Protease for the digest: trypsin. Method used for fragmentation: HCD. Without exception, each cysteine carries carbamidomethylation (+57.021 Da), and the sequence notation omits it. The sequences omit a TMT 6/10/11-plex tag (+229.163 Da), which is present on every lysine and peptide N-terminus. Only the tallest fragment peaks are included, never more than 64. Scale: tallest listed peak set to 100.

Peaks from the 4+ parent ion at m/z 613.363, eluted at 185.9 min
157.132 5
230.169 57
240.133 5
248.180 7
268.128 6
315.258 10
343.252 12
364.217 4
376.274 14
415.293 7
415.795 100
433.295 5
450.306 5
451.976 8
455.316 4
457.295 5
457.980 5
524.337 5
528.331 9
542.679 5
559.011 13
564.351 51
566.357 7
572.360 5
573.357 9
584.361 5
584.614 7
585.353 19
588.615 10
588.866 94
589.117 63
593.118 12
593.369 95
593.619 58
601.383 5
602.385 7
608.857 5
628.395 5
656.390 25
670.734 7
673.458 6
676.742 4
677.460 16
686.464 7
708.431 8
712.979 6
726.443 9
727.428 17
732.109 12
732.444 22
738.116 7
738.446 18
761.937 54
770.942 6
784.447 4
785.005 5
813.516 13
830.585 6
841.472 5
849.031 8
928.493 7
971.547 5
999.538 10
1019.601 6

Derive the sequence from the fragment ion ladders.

Neutral mass 2449.423 Da (precursor m/z 613.363, 4+).

Start at 1.007 (a proton) and follow the b series from the N-terminus:
b1 343.252: +342.245 = L/I with the terminal +229.16
b ion 457.295: +114.043 = perhaps N, or G + G
b ion 528.331: +71.036 = A
b ion 585.353: +57.022 = G
b ion 656.390: +71.037 = A
b ion 727.428: +71.038 = A
b ion 784.447: +57.019 = G
b ion 841.472: +57.025 = G
b ion 928.493: +87.021 = S
b ion 999.538: +71.045 = A
From the last b ion to the whole peptide (MH+ - H2O): 1432.88 = unidentified residues

That gives L[114.043 Da]AGAAGGSA[1432.88 Da]; these steps do not settle the rest. Any L could be I.

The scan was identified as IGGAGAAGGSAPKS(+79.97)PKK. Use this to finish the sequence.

Gap 114.043 -> GG (114.043)
Gap 1432.88 -> PK(+229.16)S(+79.97)PK(+229.16)K(+229.16) (1432.878)
Calculated mass 2449.423 Da; observed 2449.423 Da.

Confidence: very high
Ions assigned: y3^2 = 415.795 | parent-H3PO4^4 = 588.866 | parent-H3PO4^4 isotope = 589.117 | whole tag = 230.169 | b14-H3PO4^2 = 761.937 | b6 = 656.390 | b5 = 585.353 | b7 = 727.428 | y6-H3PO4^2 = 677.460 | y1 = 376.274 | y10-H3PO4^2 = 813.516 | b1 = 343.252 | b11 = 999.538 | a1 = 315.258 | y6^2 = 726.443 | b4 = 528.331 | y11-H3PO4^2 = 849.031 | b10 = 928.493 | y3 = 830.585 | y7-H3PO4^2 = 712.979 | a11 = 971.547 | y4-H3PO4^2 = 450.306 | parent-H2O^4 = 608.857 | b3 = 457.295 | a6 = 628.395 | b9 = 841.472 | y9-H3PO4^2 = 785.005 | b8 = 784.447 | PK internal = 455.316